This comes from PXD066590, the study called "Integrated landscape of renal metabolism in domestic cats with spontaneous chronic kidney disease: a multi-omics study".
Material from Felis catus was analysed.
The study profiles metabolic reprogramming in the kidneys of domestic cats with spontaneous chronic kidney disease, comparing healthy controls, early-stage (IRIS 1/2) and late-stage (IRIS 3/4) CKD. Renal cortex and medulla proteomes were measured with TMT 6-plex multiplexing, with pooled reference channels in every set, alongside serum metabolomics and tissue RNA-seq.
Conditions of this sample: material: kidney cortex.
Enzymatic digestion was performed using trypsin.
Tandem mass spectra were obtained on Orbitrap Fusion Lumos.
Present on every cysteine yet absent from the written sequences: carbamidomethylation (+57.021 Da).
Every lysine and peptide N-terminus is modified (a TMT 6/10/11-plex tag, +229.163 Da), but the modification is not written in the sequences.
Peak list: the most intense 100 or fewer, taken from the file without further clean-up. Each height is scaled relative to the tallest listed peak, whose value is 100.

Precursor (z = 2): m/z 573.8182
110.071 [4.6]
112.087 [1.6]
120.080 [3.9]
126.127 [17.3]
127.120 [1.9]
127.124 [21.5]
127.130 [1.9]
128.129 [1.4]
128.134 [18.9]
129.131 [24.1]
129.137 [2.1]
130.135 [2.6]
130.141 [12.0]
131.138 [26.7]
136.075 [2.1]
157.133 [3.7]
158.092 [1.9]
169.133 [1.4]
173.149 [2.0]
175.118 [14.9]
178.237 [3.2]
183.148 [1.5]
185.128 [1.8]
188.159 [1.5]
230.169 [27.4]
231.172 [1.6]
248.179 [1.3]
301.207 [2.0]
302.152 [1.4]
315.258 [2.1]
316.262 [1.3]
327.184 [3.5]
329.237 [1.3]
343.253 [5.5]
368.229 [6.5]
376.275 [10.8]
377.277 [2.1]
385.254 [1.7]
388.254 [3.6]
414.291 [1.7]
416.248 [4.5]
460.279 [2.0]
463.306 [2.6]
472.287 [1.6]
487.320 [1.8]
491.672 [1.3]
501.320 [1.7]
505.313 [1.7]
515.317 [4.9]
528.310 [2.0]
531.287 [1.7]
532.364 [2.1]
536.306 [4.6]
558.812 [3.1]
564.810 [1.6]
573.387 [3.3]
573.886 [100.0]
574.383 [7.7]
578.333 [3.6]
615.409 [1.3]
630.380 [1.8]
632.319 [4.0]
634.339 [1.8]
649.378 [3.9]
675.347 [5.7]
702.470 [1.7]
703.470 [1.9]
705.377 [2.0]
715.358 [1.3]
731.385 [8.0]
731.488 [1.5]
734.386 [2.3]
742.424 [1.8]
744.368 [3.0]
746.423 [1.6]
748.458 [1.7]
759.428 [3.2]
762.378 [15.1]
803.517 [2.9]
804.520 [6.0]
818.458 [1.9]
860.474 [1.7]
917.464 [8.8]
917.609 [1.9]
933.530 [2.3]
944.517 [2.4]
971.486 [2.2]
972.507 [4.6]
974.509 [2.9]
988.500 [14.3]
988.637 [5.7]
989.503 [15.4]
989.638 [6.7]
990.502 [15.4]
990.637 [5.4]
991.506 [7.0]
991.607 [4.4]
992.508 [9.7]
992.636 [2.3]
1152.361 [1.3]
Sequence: WVCSPLR - 98%
PTMs: only the fixed ones | Theoretical neutral mass: 1145.6218 Da | Precursor error: +0.0 ppm | Intensity explained: 42% | Cleavages seen: 5 of 6 | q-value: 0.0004 | Observed mass: 1145.622 Da
Fragment ions: 230.17: whole tag, 131.14: tag reporter, 129.13: tag reporter, 127.12: tag reporter, 128.13: tag reporter, 126.13: tag reporter, 762.38: b(4)+, 175.12: y(1)+, 130.14: tag reporter, 731.39: y(6)+, 368.23: y(3)-NH3+, 675.35: b(3)+, 515.32: b(2)+, 972.51: b(6)+, 416.25: b(1)+, 632.32: y(5)+, 388.25: a(1)+, 744.37: b(4)-H2O+, 130.14: tag reporter, 944.52: a(6)+, 734.39: a(4)+, 129.14: tag reporter, 127.12: tag reporter, 158.09: y(1)-NH3+, 127.13: tag reporter, 487.32: a(2)+, 385.25: y(3)+, 231.17: whole tag isotope, 472.29: y(4)+, 112.09: imm. R-NH3, 564.81: precursor-H2O++, 128.13: tag reporter
Likely co-fragmented peptide: ITGLGVK/2 at m/z 573.39, with 376.28: y(1)+, 501.32: b(3)+, 532.36: y(3)+, 702.47: y(5)+, 803.52: y(6)+